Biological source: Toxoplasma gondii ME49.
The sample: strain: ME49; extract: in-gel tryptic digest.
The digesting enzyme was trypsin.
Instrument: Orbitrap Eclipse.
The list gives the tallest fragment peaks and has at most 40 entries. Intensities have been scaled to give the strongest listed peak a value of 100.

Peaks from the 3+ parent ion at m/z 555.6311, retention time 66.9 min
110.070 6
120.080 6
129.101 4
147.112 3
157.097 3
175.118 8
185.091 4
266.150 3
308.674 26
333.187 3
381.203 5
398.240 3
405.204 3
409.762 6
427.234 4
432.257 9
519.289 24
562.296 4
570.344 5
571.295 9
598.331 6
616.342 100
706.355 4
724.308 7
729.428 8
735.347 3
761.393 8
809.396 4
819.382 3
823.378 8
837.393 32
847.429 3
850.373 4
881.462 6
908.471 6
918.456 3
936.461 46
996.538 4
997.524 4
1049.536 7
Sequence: LPDHVSGMVLPSVSAR
Confidence in the match: 0.99
Other possibilities: n/a
Modified residues: none
Elemental formula: C72H121N21O22S
Calculated mass: 1663.8716 Da
Mass error: -0.1 ppm
Cleavages seen: 9 of 15
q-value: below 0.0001
Order taken from the database: L1-V5, S6-G7, S14-A15
Ion assignments: 110.07 is Imm-H, 157.10 is PS-CO internal, 175.12 is y1+, 185.09 is PS internal, 308.67 is y6++, 333.19 is y3+, 432.26 is y4+, 519.29 is y5+, 562.30 is b5+, 598.33 is y6-H2O+, 616.34 is y6+, 706.36 is b7+, 729.43 is y7+, 809.40 is a8+, 819.38 is b8-H2O+, 837.39 is b8+, 908.47 is a9+, 918.46 is b9-H2O+, 936.46 is b9+, 1049.54 is b10+